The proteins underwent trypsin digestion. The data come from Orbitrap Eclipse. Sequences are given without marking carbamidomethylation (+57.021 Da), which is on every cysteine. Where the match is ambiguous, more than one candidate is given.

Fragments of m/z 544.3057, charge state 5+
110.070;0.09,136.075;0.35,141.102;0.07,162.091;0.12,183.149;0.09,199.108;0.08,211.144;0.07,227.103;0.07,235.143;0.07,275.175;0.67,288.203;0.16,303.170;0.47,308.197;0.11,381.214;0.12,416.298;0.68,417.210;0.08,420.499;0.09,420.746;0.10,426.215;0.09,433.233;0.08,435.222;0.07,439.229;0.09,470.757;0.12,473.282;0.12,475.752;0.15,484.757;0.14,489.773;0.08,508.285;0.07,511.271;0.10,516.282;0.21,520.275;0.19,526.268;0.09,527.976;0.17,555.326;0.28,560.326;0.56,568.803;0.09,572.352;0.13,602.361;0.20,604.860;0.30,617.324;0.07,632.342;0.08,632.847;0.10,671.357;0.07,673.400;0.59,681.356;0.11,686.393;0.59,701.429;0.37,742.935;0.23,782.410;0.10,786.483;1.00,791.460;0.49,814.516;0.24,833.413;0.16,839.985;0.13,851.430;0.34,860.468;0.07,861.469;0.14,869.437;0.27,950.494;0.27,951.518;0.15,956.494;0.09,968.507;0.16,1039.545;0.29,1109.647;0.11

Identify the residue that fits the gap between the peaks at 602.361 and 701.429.
The gap comes to 99.068. The residue that fits is valine (V), residue mass 99.068.

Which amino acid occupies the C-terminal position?
K = lysine.

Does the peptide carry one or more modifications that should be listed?
Nope.

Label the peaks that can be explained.
H immonium 110.070, Y immonium 136.075, int(PL-CO) 183.149, int(PL) 211.144, int(PPL) 308.197, y3+ 416.298, b8-H2O++ 426.215, b8++ 435.222, b4+ 439.229, b9-H2O++ 475.752, b9++ 484.757, b10-H2O++ 511.271, b10++ 520.275, y14+++ 527.976, y10++ 555.326, y15+++ 560.326, b11++ 568.803, y5+ 602.361, y11++ 604.860, b12++ 617.324, b6+ 681.356, y12++ 686.393, y6+ 701.429, y13++ 742.935, b7+ 782.410, y14++ 791.460, y7+ 814.516, y15++ 839.985, b8-H2O+ 851.430, b8+ 869.437, b9-H2O+ 950.494, b9+ 968.507, b10+ 1039.545, y10+ 1109.647

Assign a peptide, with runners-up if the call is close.
  TSIHLETSVAPPLYVGTHLVADIRK - 99%

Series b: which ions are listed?
b4, b6, b7, b8, b9, b10, b11 and b12.

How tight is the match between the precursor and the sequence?
With a calculated m/z of 544.3055, the error comes to +0.3 ppm.

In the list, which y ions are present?
y3, y5, y6, y7, y10, y11, y12, y13, y14 and y15.

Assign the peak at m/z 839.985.
m/z 839.985 is due to y15++, that is, the last 15 residues (PPLYVGTHLVADIRK), charge 2+.